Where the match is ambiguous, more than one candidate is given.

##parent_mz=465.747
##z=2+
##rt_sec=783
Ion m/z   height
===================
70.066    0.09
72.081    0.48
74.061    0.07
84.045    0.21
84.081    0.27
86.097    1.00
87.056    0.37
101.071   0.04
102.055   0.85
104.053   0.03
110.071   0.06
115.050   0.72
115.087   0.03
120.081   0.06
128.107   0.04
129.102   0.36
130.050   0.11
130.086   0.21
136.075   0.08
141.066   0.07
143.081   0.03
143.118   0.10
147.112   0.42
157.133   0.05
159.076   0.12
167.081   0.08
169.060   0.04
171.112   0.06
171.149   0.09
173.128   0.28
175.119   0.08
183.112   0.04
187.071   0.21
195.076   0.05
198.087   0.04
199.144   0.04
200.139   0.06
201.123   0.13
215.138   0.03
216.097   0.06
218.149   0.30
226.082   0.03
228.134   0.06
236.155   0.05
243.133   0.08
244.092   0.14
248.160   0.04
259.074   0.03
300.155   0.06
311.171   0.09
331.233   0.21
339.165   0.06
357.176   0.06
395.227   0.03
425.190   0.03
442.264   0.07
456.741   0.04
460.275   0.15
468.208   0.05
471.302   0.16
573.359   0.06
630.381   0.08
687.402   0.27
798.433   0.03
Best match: GGEGGLELAK 99%
Elemental formula: C39H67N11O15
Cleavages seen: 8 of 9
Precursor neutral mass: 929.479 Da
Order not shown by the fragments: none
Fragment ions: imm(L/I) at 86.097 | imm(E) at 102.055 | b(2) at 115.050 | y(1) at 147.112 | a(2) at 87.056 | y(1)-H2O at 129.102 | y(2) at 218.149 | y(7) at 687.402 | imm(K-NH3) at 84.081 | GE internal at 187.071 | imm(E-H2O) at 84.045 | y(1)-NH3 at 130.086 | y(3) at 331.233 | y(4) at 460.275 | b(3) at 244.092 | y(2)-NH3 at 201.123 | GE-CO internal at 159.076 | GL-CO internal at 143.118 | y(6) at 630.381 | LE internal at 243.133 | y(4)-H2O at 442.264 | GGL internal at 228.134 | EGGL internal at 357.176 | y(2)-H2O at 200.139 | GL internal at 171.112 | a(3) at 216.097 | GLE internal at 300.155 | y(5) at 573.359 | GE-H2O internal at 169.060 | p-H2O++ at 456.741 | LE-CO internal at 215.138 | b(3)-H2O at 226.082 | y(8)-H2O at 798.433

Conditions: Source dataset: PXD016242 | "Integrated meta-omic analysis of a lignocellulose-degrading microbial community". Experimental condition: organism: SEM1b microbial consortium (Ruminiclostridium thermocellum, Coprothermobacter proteolyticus, Methanothermobacter thermautotrophicus and others); material: cells from culture; medium: spruce cellulose medium; time: 18 h. The digestion used trypsin. Acquired on Q Exactive with HCD.